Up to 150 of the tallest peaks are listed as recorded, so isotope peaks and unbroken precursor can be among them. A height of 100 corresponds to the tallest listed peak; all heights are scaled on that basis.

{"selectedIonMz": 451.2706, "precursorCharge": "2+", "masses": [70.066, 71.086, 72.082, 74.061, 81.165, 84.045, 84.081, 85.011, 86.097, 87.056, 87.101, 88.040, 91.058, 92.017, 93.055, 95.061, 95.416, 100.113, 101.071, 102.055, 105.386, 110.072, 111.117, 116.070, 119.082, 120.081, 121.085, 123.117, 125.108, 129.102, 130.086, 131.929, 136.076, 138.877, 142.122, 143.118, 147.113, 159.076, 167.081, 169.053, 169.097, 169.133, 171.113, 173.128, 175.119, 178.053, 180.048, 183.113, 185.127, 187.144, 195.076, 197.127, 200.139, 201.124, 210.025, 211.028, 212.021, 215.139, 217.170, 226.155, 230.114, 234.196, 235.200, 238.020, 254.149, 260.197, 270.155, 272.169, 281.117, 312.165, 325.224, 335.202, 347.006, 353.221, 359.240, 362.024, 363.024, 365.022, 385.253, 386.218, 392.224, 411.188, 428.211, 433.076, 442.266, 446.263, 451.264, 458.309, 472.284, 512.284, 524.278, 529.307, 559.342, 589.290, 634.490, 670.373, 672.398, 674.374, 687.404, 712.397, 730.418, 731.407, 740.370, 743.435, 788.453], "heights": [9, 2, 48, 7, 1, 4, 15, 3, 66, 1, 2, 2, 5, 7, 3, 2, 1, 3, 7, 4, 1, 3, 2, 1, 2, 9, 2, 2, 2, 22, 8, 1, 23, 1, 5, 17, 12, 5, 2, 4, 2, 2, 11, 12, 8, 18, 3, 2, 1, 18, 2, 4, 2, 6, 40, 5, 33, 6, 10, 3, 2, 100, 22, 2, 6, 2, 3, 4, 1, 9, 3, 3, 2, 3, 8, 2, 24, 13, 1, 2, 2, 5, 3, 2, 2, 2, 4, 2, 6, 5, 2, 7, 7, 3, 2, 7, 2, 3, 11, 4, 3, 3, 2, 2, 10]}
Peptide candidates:
1) LTQLE[+57.0215]LK: 0.75
What each peak is: imm. T at 74.061; imm. Q-NH3 at 84.045; imm. K-NH3 at 84.081; imm. L/I at 86.097; imm. L/I isotope at 87.101; imm. Q at 101.071; y1-H2O at 129.102; y1-NH3 at 130.086; y1 at 147.113; a2 at 187.144; b2-H2O at 197.127; b2 at 215.139; y2 at 260.197; y5-H2O++ at 335.202; y6-NH3++ at 386.218; QLE[+57.0215] internal at 428.211; prec-H2O++ at 442.266; y3 at 446.263; y4 at 559.342; y5-NH3 at 670.373; y5 at 687.404; y6 at 788.453

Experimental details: Sample origin: Flavobacterium johnsoniae. The sample: strain: CJ1827 (streptomycin-resistant derivative of ATCC 17061); material: cell lysate; medium: Casitone Yeast Extract (CYE); extract: anti-GFP co-immunoprecipitation after DSSO cross-linking. Protease: trypsin. Run on Q Exactive Plus. Peaks come from MaxQuant's processed lists, in which most multiply charged fragments are given as 1+.